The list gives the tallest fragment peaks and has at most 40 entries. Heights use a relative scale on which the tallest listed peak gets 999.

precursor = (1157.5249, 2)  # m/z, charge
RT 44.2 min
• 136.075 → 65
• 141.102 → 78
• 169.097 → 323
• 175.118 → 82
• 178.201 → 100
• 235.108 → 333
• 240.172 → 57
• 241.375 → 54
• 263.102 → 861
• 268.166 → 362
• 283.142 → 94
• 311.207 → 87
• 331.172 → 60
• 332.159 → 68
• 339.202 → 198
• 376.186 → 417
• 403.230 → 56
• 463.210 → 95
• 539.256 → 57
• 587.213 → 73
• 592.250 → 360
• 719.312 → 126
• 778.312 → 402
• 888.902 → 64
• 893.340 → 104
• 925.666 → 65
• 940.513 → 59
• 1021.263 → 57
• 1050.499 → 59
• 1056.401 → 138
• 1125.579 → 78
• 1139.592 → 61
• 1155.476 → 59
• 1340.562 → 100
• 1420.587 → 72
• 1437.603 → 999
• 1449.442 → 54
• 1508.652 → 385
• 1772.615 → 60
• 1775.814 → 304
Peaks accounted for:
175.12: y_1
463.21: y_3
592.25: y_4
778.31: y_6
893.34: y_7
1056.40: y_8
1155.48: y_9
1340.56: y_11
1437.60: y_12
719.31: y_12++
1508.65: y_13
1775.81: y_16
263.10: b_2
376.19: b_3
539.26: b_4
1420.59: y_12-NH3
235.11: a_2
141.10: internal-PA-CO
169.10: internal-PA
268.17: internal-PAV
283.14: internal-PGQ
332.16: internal-YPA
339.20: internal-PAVA
136.08: Imm-Y
Match: DFLYPAVAPGQVYDADEQC[Carbamidomethyl]R (very high, 99%)
Modified residues: carbamidomethylation on C19
Calculated monoisotopic mass: 2313.0372 Da
Precursor error: -0.8 ppm
Neutral mass: 2313.035 Da
Order taken from the database: D1-F2, P5-V7, G10-Q11, A15-D16, Q18-C19

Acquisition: Sample details: run type: standard. MS2 fragmentation method: HCD. The sample consists of synthetic peptides.